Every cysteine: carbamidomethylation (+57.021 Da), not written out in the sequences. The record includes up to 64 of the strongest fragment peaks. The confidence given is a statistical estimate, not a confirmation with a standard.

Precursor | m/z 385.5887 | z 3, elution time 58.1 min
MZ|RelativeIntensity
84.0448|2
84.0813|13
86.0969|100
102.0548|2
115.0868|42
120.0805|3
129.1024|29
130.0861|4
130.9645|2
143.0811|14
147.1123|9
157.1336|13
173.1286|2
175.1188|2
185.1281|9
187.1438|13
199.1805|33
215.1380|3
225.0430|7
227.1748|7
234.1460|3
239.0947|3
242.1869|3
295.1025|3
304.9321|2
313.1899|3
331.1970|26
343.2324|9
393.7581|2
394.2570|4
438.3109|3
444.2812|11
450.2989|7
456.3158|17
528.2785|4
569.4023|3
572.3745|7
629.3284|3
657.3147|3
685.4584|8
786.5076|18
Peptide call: AALITVK[Methyl]LPSK (0.40) or anything else (0.60)
Observed mass: 1153.744 Da
Peaks accounted for: 84.0813 (Imm-K-NH3); 86.0969 (Imm-L/I); 115.0868 (a2); 129.1024 (y1-H2O); 130.0861 (y1-NH3); 143.0811 (b2); 147.1123 (y1); 157.1336 (int AL-CO); 185.1281 (int AL); 187.1438 (int IT-CO); 199.1805 (int LI-CO); 215.1380 (int IT); 227.1748 (int LI); 234.1460 (y2); 242.1869 (int VK[Methyl]); 313.1899 (y3-H2O); 331.1970 (y3); 343.2324 (y6++); 393.7581 (y7++); 444.2812 (y4); 450.2989 (y8++); 456.3158 (int ITVK[Methyl]); 685.4584 (y6); 786.5076 (y7)

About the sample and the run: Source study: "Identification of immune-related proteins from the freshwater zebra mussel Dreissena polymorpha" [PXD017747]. Sample species: Dreissena polymorpha. The sample was digested using trypsin. Acquisition was done on Q Exactive HF.